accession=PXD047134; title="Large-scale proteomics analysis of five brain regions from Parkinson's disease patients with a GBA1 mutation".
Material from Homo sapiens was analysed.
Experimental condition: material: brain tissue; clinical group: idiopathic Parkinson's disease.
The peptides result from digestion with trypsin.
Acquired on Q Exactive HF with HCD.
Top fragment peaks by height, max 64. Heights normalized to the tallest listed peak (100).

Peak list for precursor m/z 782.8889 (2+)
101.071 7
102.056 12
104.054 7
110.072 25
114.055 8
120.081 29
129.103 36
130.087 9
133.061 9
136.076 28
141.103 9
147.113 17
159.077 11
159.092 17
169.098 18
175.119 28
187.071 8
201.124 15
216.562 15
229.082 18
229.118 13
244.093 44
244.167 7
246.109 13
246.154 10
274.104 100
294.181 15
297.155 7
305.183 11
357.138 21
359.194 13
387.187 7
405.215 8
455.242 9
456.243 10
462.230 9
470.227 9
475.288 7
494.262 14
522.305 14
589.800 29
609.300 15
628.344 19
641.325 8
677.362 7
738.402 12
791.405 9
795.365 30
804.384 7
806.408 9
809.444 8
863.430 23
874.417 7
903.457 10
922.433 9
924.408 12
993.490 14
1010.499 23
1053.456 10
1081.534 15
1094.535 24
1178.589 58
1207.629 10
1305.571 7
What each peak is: 147.11 = y1 +K; 305.18 = y3 +AS; 475.29 = y5 +GI; 677.36 = y7 +CV; 806.41 = y8 +E; 863.43 = y9 +G; 1010.50 = y10 +F; 1081.53 = y11 +A; 1178.59 = y12 +P; 589.80 = y12^2; 159.08 = b2 +TG; 274.10 = b3 +D; 387.19 = b4 +L; 129.10 = y1-H2O; 130.09 = y1-NH3; 246.11 = a3; 359.19 = a4; 102.06 = imm E; 120.08 = imm F
Proposed peptides: {"TGDLPAFGECVGIASK": "near certain"}
Chemical formula: C68H109N17O23S
Calculated mass: 1563.7603 Da
Share of listed intensity explained: 41%
Cleavages seen: 11 of 15
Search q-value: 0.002
Protein: Talin-2 (TLN2, Q9Y4G6)
Organism: Homo sapiens
Order taken from the database: T1-G2, C10-V11, G12-I13, A14-S15